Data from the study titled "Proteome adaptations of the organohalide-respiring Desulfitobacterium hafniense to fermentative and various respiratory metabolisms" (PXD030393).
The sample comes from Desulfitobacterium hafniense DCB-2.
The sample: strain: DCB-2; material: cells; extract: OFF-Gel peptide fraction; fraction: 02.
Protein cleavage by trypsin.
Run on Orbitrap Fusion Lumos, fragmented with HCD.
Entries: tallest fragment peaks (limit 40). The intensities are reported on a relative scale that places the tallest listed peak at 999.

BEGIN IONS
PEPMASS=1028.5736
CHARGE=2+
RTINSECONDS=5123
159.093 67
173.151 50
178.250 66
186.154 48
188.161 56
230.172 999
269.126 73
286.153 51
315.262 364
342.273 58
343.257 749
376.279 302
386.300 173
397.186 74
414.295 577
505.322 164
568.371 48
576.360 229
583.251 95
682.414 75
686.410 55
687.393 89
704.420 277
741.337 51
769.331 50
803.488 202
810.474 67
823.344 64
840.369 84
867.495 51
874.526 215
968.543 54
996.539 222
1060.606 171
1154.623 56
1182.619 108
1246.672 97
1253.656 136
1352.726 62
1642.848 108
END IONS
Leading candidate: [TMT6plex]-LAPGNQGEWAVQAQ[Deamidated]K[TMT6plex], high, 99%
Modified residues: a TMT 6/10/11-plex tag on the N-terminus, deamidation on Q14 and a TMT 6/10/11-plex tag on K15 | Formula: C86[13C]8H148N22[15N]2O27 | Matched intensity: 91% | Bonds covered: 13 of 14 | Organism: Desulfitobacterium hafniense | Order taken from the database: P3-G4
Fragment annotation:
376.279  y1
505.322  y2
576.360  y3
704.420  y4
803.488  y5
874.526  y6
1060.606  y7
1246.672  y9
1642.848  y13
343.257  b1
414.295  b2
568.371  b4
682.414  b5
810.474  b6
867.495  b7
996.539  b8
1182.619  b9
1253.656  b10
1352.726  b11
686.410  y4-18
687.393  y4-17
315.262  a1
386.300  a2
968.543  a8
1154.623  a9
269.126  internal PGN
397.186  internal PGNQ
583.251  internal PGNQGE
159.093  W immonium
230.172  cleaved tag